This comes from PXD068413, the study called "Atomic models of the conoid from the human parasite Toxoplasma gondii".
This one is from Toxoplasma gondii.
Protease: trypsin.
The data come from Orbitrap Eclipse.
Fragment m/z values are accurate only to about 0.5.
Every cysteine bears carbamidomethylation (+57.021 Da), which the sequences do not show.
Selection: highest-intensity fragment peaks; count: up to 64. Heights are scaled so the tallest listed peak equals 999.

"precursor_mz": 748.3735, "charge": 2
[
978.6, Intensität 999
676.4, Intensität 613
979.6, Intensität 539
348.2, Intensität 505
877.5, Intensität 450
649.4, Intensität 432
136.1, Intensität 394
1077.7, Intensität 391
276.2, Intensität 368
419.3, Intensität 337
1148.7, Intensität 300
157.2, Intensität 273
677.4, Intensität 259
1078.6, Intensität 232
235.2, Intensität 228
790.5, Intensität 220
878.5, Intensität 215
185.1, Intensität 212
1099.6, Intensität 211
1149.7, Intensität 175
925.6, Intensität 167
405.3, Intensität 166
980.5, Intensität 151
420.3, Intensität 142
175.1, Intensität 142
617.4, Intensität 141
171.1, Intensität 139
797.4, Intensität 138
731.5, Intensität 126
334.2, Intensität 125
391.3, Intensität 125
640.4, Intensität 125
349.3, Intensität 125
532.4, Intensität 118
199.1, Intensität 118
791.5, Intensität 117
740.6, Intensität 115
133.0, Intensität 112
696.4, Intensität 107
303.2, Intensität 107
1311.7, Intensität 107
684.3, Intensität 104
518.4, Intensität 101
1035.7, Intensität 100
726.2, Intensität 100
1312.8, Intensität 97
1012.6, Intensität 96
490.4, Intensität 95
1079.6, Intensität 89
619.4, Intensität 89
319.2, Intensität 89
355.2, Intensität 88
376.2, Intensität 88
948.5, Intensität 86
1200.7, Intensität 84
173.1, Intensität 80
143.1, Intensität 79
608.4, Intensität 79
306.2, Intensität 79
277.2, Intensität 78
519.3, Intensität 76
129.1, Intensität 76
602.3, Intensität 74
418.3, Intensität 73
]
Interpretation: AIYAVTSNPSTDTR (confident, 99%)
Modified residues: none
Theoretical neutral mass: 1494.7314 Da
Error: +0.7 ppm
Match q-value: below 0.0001
Fragment matches: imm. Y 136.1 | a2 or y1-18 157.2 | y1 175.1 | b2 185.1 | y2 276.2 | b3 348.2 | y3 391.3 | b4 419.3 | a5 490.4 | b5 518.4 | b6-17 602.3 | b6 619.4 | y6 676.4 | y6 M+1 677.4 | y7 790.5 | y7 M+1 791.5 | y8 877.5 | y8 M+1 878.5 | y9 978.6 | y9 M+1 979.6 | y10 1077.7 | y10 M+1 1078.6 | y11 1148.7 | y11 M+1 1149.7 | y12 1311.7 | y12 M+1 1312.8